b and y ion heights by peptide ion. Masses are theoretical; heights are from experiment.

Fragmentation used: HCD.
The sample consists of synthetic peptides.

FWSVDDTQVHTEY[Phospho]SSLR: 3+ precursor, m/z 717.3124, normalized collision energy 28
[175.119,5] (y(1)+)
[334.155,30] (b(2)+)
[421.187,4] (b(3)+)
[462.267,2] (y(4)+)
[536.727,5] (y(8)++)
[700.814,14] (y(11)++)
[705.297,5] (y(5)+)
[758.327,12] (y(12)++)
[815.841,30] (y(13)++)
[834.339,5] (y(6)+)
[865.375,20] (y(14)++)
[908.891,100] (y(15)++)
[935.387,15] (y(7)+)
[1001.931,8] (y(16)++)
[1072.446,21] (y(8)+)
[1171.514,8] (y(9)+)

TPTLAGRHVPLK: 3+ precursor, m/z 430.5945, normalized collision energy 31
[147.113,40] (y(1)+)
[199.108,30] (b(2)+)
[260.197,7] (y(2)+)
[300.155,2] (b(3)+)
[357.250,65] (y(3)+)
[403.753,10] (y(7)++)
[417.733,10] (b(8)++)
[439.272,35] (y(8)++)
[456.318,4] (y(4)+)
[467.267,9] (b(9)++)
[495.814,48] (y(9)++)
[515.793,3] (b(10)++)
[546.338,100] (y(10)++)
[593.377,3] (y(5)+)
[594.864,33] (y(11)++)
[806.500,6] (y(7)+)
[834.458,5] (b(8)+)
[877.537,12] (y(8)+)
[933.526,3] (b(9)+)
[990.621,3] (y(9)+)
[1091.668,2] (y(10)+)

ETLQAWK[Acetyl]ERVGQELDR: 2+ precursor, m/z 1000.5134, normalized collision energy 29
[175.119,100] (y(1)+)
[231.098,4] (b(2)+)
[290.146,3] (y(2)+)
[403.230,17] (y(3)+)
[543.277,5] (b(5)+)
[717.353,18] (y(6)+)
[729.378,6] (y(11)++)
[764.897,5] (y(12)++)
[799.402,4] (b(13)++)
[816.421,5] (y(7)+)
[935.992,19] (y(15)++)
[972.522,5] (y(8)+)
[1184.606,4] (b(9)+)
[1825.908,25] (b(15)+)

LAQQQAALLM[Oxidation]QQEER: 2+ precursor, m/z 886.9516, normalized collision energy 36
[175.119,92] (y(1)+)
[185.128,77] (b(2)+)
[304.162,89] (y(2)+)
[313.187,100] (b(3)+)
[433.204,40] (y(3)+)
[441.246,38] (b(4)+)
[561.263,40] (y(4)+)
[569.304,15] (b(5)+)
[640.341,13] (b(6)+)
[689.321,70] (y(5)+)
[711.378,11] (b(7)+)
[824.462,4] (b(8)+)
[836.357,60] (y(6)+)
[949.441,66] (y(7)+)
[1062.525,49] (y(8)+)
[1133.562,53] (y(9)+)
[1204.599,53] (y(10)+)
[1332.658,26] (y(11)+)
[1460.716,11] (y(12)+)

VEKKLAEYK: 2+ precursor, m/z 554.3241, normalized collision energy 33
[147.113,63] (y(1)+)
[229.118,32] (b(2)+)
[310.176,100] (y(2)+)
[376.221,4] (y(6)++)
[439.219,9] (y(3)+)
[440.269,63] (y(7)++)
[485.308,8] (b(4)+)
[504.790,28] (y(8)++)
[510.256,43] (y(4)+)
[598.392,11] (b(5)+)
[623.340,73] (y(5)+)
[669.429,9] (b(6)+)
[751.435,92] (y(6)+)
[798.472,29] (b(7)+)
[879.530,83] (y(7)+)
[961.535,15] (b(8)+)
[1008.572,24] (y(8)+)

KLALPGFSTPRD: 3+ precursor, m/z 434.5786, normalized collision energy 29
[134.045,14] (y(1)+)
[194.103,7] (y(3)++)
[242.186,3] (b(2)+)
[244.627,4] (y(4)++)
[262.184,4] (b(5)++)
[288.143,1] (y(5)++)
[290.146,5] (y(2)+)
[290.694,2] (b(6)++)
[313.223,5] (b(3)+)
[361.677,2] (y(6)++)
[364.229,1] (b(7)++)
[387.199,86] (y(3)+)
[407.745,1] (b(8)++)
[426.307,60] (b(4)+)
[438.714,10] (y(8)++)
[458.269,1] (b(9)++)
[488.246,40] (y(4)+)
[523.360,2] (b(5)+)
[575.278,100] (y(5)+)
[580.382,87] (b(6)+)
[722.347,11] (y(6)+)
[727.450,15] (b(7)+)
[779.368,16] (y(7)+)
[814.482,3] (b(8)+)

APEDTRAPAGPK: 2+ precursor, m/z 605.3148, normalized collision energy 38
[147.113,8] (y(1)+)
[169.097,13] (b(2)+)
[244.166,31] (y(2)+)
[298.140,3] (b(3)+)
[301.187,26] (y(3)+)
[335.661,2] (b(6)++)
[371.180,1] (b(7)++)
[372.224,4] (y(4)+)
[399.235,38] (y(8)++)
[413.167,5] (b(4)+)
[419.706,1] (b(8)++)
[456.749,8] (y(9)++)
[469.277,13] (y(5)+)
[483.736,2] (b(10)++)
[521.270,5] (y(10)++)
[540.314,8] (y(6)+)
[569.796,100] (y(11)++)
[670.315,11] (b(6)+)
[696.415,3] (y(7)+)
[741.353,7] (b(7)+)
[797.463,26] (y(8)+)
[838.405,7] (b(8)+)
[909.442,10] (b(9)+)
[912.490,18] (y(9)+)
[966.464,30] (b(10)+)
[1041.532,27] (y(10)+)
[1138.585,6] (y(11)+)

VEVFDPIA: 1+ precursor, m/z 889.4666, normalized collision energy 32
[203.139,9] (y(2)+)
[229.118,100] (b(2)+)
[300.192,87] (y(3)+)
[328.187,44] (b(3)+)
[415.219,18] (y(4)+)
[475.255,5] (b(4)+)
[590.282,11] (b(5)+)
[687.335,5] (b(6)+)
[800.419,3] (b(7)+)

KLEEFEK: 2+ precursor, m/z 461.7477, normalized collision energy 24
[147.113,31] (y(1)+)
[242.186,8] (b(2)+)
[276.155,7] (y(2)+)
[371.229,5] (b(3)+)
[397.700,1] (y(6)++)
[423.224,14] (y(3)+)
[500.271,6] (b(4)+)
[552.266,13] (y(4)+)
[647.340,7] (b(5)+)
[681.309,67] (y(5)+)
[776.383,26] (b(6)+)
[794.393,100] (y(6)+)

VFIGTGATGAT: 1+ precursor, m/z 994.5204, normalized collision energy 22
[247.144,7] (b(2)+)
[349.172,10] (y(4)+)
[360.228,4] (b(3)+)
[417.250,6] (b(4)+)
[420.209,7] (y(5)+)
[477.230,29] (y(6)+)
[518.297,16] (b(5)+)
[575.319,22] (b(6)+)
[578.278,29] (y(7)+)
[635.299,100] (y(8)+)
[646.356,81] (b(7)+)
[747.404,59] (b(8)+)
[748.384,62] (y(9)+)
[804.425,28] (b(9)+)
[875.462,91] (b(10)+)
[895.452,4] (y(10)+)

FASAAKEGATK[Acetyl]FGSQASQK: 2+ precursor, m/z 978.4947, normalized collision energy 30
[147.113,8] (y(1)+)
[219.113,27] (b(2)+)
[275.171,17] (y(2)+)
[306.145,23] (b(3)+)
[362.203,40] (y(3)+)
[377.182,33] (b(4)+)
[433.241,33] (y(4)+)
[448.219,29] (b(5)+)
[561.299,8] (y(5)+)
[576.314,8] (b(6)+)
[648.331,18] (y(6)+)
[705.353,100] (y(7)+)
[754.889,27] (y(14)++)
[762.378,15] (b(8)+)
[790.407,22] (y(15)++)
[825.926,17] (y(16)++)
[833.415,20] (b(9)+)
[852.421,64] (y(8)+)
[869.442,24] (y(17)++)
[904.961,8] (y(18)++)
[905.442,17] (b(18)++)
[1022.527,26] (y(9)+)
[1104.568,18] (b(11)+)
[1123.574,42] (y(10)+)
[1194.611,8] (y(11)+)
[1251.633,81] (y(12)+)
[1380.675,52] (y(13)+)
[1508.770,19] (y(14)+)
[1523.749,6] (b(15)+)
[1579.807,6] (y(15)+)

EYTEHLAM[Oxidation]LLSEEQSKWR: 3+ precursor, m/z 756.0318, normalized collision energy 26
[175.119,33] (y(1)+)
[361.198,17] (y(2)+)
[417.217,17] (y(6)++)
[496.213,33] (b(8)++)
[525.254,33] (y(8)++)
[552.755,50] (b(9)++)
[576.325,17] (y(4)+)
[704.384,33] (y(5)+)
[717.334,17] (b(12)++)
[747.375,100] (y(12)++)
[833.426,33] (y(6)+)
[872.446,83] (y(14)++)
[936.967,17] (y(15)++)
[962.469,33] (y(7)+)
[987.491,67] (y(16)++)
[1049.501,100] (y(8)+)
[1104.503,33] (b(9)+)
[1217.587,83] (b(10)+)

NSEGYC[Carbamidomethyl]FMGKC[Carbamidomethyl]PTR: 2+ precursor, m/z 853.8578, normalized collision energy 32
[175.119,18] (y(1)+)
[202.082,34] (b(2)+)
[331.125,14] (b(3)+)
[373.219,50] (y(3)+)
[388.146,20] (b(4)+)
[498.741,3] (y(8)++)
[533.250,62] (y(4)+)
[578.757,22] (y(9)++)
[660.288,14] (y(10)++)
[661.345,15] (y(5)+)
[688.799,54] (y(11)++)
[718.366,95] (y(6)+)
[753.320,35] (y(12)++)
[796.836,35] (y(13)++)
[849.407,62] (y(7)+)
[996.475,61] (y(8)+)
[1156.506,100] (y(9)+)
[1319.569,24] (y(10)+)
[1376.591,47] (y(11)+)

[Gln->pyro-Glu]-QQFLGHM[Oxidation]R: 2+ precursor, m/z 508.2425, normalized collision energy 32
[175.119,12] (y(1)+)
[240.098,61] (b(2)+)
[258.621,9] (y(4)++)
[315.163,19] (y(5)++)
[322.154,17] (y(2)+)
[387.166,72] (b(3)+)
[388.697,18] (y(6)++)
[459.213,19] (y(3)+)
[500.250,6] (b(4)+)
[516.235,100] (y(4)+)
[557.272,3] (b(5)+)
[629.319,27] (y(5)+)
[694.331,5] (b(6)+)
[776.387,13] (y(6)+)